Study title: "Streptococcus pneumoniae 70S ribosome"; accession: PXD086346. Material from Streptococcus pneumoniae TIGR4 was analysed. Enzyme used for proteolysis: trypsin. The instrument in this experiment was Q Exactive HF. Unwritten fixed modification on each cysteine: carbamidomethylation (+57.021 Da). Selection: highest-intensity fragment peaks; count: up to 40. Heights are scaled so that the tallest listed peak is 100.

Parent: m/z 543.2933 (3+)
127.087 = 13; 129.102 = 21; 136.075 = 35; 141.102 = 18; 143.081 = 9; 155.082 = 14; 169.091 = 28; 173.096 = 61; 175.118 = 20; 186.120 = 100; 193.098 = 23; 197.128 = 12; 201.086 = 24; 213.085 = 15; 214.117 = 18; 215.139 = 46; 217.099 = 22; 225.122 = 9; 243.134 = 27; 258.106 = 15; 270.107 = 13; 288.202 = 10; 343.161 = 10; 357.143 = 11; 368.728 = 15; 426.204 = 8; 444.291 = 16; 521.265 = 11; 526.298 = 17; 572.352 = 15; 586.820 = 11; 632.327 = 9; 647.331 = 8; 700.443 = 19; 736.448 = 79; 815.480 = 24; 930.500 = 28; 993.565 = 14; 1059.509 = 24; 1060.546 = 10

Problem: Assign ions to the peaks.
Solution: 175.118 is y1, 214.117 is b2, 288.202 is y2, 343.161 is b3, 444.291 is y4, 521.265 is y9-H2O^2+, 572.352 is y5, 586.820 is y10^2+, 700.443 is y6, 815.480 is y7, 930.500 is y8

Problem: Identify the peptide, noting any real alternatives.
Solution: NVEIIEDDKQGVIR - almost certain

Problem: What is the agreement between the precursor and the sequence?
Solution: The error is +0.2 ppm relative to the theoretical m/z of 543.2932.

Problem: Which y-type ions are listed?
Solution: y1, y2, y4, y5, y6, y7, y8 and y10.